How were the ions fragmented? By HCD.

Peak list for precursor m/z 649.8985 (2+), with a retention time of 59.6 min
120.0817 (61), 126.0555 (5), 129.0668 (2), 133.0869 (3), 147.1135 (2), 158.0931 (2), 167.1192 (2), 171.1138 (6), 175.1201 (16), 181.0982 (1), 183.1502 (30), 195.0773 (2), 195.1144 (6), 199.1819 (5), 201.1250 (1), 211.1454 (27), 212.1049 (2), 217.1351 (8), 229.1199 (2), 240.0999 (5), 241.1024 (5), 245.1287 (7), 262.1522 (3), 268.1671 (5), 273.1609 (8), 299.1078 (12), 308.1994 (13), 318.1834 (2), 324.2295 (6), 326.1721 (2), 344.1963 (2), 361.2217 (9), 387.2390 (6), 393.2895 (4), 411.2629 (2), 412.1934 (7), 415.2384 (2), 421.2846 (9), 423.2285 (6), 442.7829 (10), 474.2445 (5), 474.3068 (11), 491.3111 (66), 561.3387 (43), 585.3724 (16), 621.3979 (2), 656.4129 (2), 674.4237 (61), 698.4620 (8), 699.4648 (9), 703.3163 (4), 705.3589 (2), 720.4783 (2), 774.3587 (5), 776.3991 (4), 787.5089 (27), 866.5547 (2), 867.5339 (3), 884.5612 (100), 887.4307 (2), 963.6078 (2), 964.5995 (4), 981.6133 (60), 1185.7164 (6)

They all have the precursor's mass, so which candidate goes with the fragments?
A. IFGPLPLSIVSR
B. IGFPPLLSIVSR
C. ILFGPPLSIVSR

B, sequence IGFPPLLSIVSR.

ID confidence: confident, 99%
Annotation:
y8	884.56
y9^2+	491.31
immonium F	120.08
y6	674.42
y9	981.61
y5	561.34
PL-CO internal	183.15
y7	787.51
PL internal	211.15
y1	175.12
PPL internal	308.20
y4	474.31
y8^2+	442.78
y3	361.22
PPLL internal	421.28
y2-NH3	245.13
PP internal	195.11
a4	387.24
b2	171.11
PLL internal	324.23
y11	1185.72
y2	262.15
y8-NH3	867.53
y1-NH3	158.09
y3-NH3	344.20
b3	318.18
y8-H2O	866.55
y9-H2O	963.61
b4	415.24
PLLS internal	411.26
PPLLSI internal	621.40
PP-CO internal	167.12
y6-H2O	656.41
LS internal	201.13